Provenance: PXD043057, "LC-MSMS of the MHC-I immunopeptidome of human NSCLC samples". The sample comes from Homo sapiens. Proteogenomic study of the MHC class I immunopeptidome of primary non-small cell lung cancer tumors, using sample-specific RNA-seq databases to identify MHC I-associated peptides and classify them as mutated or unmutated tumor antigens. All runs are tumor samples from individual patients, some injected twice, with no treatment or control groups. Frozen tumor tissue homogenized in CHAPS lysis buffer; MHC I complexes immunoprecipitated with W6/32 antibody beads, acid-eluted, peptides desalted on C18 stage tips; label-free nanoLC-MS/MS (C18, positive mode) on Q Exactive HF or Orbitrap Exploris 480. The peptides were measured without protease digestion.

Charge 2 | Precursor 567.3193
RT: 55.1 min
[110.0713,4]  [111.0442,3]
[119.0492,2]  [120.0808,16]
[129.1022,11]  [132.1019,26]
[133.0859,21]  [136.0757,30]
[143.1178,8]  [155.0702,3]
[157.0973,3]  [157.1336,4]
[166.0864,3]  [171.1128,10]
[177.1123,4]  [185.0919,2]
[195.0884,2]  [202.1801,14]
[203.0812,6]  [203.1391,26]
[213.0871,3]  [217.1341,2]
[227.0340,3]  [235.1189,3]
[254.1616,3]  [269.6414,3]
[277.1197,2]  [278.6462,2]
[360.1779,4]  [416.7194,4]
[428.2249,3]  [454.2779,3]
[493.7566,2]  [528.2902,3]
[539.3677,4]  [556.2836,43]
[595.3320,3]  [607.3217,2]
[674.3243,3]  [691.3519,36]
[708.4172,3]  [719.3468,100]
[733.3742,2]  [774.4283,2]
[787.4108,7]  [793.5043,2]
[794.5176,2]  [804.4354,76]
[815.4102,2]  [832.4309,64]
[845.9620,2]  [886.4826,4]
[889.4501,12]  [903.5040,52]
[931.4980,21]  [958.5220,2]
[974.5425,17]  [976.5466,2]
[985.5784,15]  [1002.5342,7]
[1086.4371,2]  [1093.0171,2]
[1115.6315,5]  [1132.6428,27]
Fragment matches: 132.1019 = y1, 203.1391 = y2, 254.1616 = b2, 428.2249 = b4, 556.2836 = b5, 278.6462 = b5(2+), 719.3468 = b6, 360.1779 = b6(2+), 832.4309 = b7, 416.7194 = b7(2+), 931.4980 = b8, 1002.5342 = b9, 269.6414 = b5-H2O(2+), 815.4102 = b7-NH3, 528.2902 = a5, 691.3519 = a6, 804.4354 = a7, 903.5040 = a8, 974.5425 = a9, 143.1178 = VA-CO internal, 157.0973 = PS-CO internal, 171.1128 = VA internal, 185.0919 = PS internal, 136.0757 = Y immonium
Proposed peptides:
- RPSSQYIVAL: 99%
Mods: none
Formula: C51H84N14O15
Calculated monoisotopic mass: 1132.6241 Da
Error: -0.0 ppm
Cleavages seen: 7 of 9
Precursor neutral mass: 1132.624 Da
Residues the ladder does not order: R1-P2